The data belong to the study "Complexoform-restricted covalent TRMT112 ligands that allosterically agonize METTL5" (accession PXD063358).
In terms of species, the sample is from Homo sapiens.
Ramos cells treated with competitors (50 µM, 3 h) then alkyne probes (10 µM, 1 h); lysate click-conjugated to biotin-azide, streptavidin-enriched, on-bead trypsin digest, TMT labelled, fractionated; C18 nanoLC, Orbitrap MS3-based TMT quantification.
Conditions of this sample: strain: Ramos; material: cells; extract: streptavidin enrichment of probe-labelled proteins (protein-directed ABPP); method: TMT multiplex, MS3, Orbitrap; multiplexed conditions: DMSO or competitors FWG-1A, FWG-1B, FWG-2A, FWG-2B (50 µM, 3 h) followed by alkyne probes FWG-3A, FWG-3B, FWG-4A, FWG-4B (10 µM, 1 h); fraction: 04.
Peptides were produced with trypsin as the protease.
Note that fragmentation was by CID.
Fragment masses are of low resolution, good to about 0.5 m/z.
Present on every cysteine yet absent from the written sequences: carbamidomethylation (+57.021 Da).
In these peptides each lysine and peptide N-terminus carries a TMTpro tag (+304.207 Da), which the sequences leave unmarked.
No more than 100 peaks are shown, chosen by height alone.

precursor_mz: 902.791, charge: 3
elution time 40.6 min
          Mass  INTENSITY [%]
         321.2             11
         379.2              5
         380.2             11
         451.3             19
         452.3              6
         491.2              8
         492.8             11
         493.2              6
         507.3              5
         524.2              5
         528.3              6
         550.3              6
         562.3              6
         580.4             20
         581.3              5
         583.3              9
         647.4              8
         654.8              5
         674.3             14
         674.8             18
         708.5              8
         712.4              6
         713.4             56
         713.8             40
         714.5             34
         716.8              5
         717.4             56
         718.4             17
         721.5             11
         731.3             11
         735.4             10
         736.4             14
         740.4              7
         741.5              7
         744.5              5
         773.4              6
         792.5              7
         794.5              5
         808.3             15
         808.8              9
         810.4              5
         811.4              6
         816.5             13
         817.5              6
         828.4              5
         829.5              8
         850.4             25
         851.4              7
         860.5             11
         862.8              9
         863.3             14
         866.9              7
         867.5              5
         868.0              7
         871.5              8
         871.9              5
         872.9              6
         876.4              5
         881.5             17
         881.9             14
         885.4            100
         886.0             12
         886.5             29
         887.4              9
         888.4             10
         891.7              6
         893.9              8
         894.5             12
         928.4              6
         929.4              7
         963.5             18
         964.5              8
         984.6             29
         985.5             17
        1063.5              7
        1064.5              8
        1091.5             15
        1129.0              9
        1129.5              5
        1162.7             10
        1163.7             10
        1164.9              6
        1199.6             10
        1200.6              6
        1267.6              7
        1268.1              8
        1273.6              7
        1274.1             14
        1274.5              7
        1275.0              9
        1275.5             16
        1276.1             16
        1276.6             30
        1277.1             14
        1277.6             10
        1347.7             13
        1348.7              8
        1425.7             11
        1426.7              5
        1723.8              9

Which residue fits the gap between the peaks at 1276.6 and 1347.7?
Gap of 71.1 observed, consistent with residue mass 71.0 for alanine (A).

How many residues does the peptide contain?
The peptide is 19 residues long.

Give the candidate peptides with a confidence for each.
GETEELQANACTNPAVHEK
Match probability: 0.99

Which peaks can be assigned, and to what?
451.3 is y1 | 452.3 is y1 13C | 491.2 is b2 | 492.8 is y6^2+ | 562.3 is y2-18 | 580.4 is y2 | 581.3 is y2 13C | 674.8 is b10^2+ | 717.4 is y3 | 718.4 is y3 13C | 721.5 is b4 | 808.3 is y12^2+ | 816.5 is y4 | 817.5 is y4 13C | 850.4 is b5 | 851.4 is b5 13C | 963.5 is b6 | 964.5 is b6 13C | 984.6 is y6 | 985.5 is y6 13C | 1091.5 is b7 | 1129.0 is b18^2+ | 1162.7 is b8 | 1199.6 is y8 | 1200.6 is y8 13C | 1276.6 is b9 | 1347.7 is b10 | 1348.7 is b10 13C

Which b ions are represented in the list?
b2, b4, b5, b6, b7, b8, b9, b10 and b18.